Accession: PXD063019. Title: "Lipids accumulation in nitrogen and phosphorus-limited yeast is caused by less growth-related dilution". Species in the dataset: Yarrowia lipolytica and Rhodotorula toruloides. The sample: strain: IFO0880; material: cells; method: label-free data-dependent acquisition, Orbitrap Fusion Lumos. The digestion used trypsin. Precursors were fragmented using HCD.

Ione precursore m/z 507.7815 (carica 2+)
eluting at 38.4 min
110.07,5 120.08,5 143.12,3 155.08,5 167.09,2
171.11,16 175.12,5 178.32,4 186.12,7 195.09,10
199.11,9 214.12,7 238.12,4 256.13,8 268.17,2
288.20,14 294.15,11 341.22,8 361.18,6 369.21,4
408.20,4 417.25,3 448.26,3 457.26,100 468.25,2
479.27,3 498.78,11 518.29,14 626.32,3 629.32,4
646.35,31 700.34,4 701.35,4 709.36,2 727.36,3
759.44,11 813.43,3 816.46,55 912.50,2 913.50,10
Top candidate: TPGLQTELR (99%)
Mods: none
Chemical formula: C43H75N13O15
Mass error: -2.1 ppm
Share of listed intensity explained: 80%
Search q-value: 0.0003
Taxon: Rhodotorula toruloides
Neutral mass: 1013.548 Da
Explained peaks: 155.08 int. PG, 171.11 a2, 175.12 y1, 199.11 b2, 238.12 b3-H2O, 256.13 b3, 268.17 int. PGL, 288.20 y2, 341.22 a4, 369.21 b4, 417.25 y3, 448.26 y8-H2O++, 457.26 y8++, 479.27 b5-H2O, 498.78 prec-H2O++, 518.29 y4, 629.32 y5-NH3, 646.35 y5, 709.36 b7-H2O, 727.36 b7, 759.44 y6, 816.46 y7, 913.50 y8